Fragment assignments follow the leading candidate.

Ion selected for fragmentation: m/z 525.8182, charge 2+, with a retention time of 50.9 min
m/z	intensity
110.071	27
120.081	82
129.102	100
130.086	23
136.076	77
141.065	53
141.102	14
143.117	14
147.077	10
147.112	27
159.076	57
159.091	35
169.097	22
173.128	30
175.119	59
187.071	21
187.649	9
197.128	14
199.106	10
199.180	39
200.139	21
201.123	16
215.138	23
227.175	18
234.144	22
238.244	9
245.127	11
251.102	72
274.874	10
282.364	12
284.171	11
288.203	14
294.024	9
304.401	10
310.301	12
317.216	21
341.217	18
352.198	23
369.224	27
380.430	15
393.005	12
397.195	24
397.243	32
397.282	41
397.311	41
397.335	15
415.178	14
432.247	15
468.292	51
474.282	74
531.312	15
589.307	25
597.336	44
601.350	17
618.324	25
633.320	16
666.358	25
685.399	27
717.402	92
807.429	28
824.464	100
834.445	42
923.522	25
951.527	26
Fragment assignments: y1 175.119, y3 369.224, y4 468.292, y5 597.336, y7 824.464, b2 227.175, b3 341.217, y3-NH3 352.198, y7-NH3 807.429, a2 199.180
Assignment: LLNIEVPPR - 0.99
Molecular formula: C48H83N13O13
Calculated mass: 1049.6233 Da
Precursor mass error: -1.4 ppm
Share of listed intensity explained: 21%
Backbone bonds with an ion: 6 of 8
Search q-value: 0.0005

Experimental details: The biological source of the sample is Schistosoma mansoni. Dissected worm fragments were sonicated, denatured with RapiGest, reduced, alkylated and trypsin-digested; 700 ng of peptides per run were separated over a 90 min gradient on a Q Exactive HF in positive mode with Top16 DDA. Recorded for this sample: material: esophageal fragment of adult worm; time: adult, 45 days after mouse infection. Proteins were proteolysed with trypsin. The instrument in this experiment was Q Exactive HF.